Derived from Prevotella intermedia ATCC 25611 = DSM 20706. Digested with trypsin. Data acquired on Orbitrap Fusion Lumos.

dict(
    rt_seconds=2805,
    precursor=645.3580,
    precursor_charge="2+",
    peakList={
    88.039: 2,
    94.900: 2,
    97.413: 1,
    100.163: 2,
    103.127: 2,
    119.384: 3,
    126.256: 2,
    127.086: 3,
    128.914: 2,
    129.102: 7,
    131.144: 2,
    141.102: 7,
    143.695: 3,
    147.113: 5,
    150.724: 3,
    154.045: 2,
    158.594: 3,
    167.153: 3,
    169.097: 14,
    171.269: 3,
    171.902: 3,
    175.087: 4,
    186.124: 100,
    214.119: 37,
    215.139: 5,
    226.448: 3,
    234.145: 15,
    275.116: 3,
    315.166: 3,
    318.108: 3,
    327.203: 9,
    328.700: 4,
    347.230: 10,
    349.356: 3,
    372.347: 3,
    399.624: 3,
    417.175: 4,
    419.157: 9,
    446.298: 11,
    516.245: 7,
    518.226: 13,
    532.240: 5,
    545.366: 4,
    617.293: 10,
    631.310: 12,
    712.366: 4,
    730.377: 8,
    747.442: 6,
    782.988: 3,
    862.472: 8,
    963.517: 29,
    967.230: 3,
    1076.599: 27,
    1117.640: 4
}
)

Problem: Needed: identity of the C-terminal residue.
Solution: Lysine [K].

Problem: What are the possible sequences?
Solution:
1) NVLTDW[+15.9949]VVISK | very likely, 90%

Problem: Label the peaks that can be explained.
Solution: 88.039 (imm. D), 129.102 (y1-H2O+), 147.113 (y1+), 186.124 (a2+), 214.119 (b2+), 215.139 (int LT), 234.145 (y2+), 318.108 (int DW[+15.9949]), 327.203 (b3+), 347.230 (y3+), 417.175 (int DW[+15.9949]V), 419.157 (int TDW[+15.9949]), 446.298 (y4+), 516.245 (int DW[+15.9949]VV), 518.226 (int TDW[+15.9949]V), 532.240 (int LTDW[+15.9949]), 545.366 (y5+), 747.442 (y6+), 862.472 (y7+), 963.517 (y8+), 1076.599 (y9+)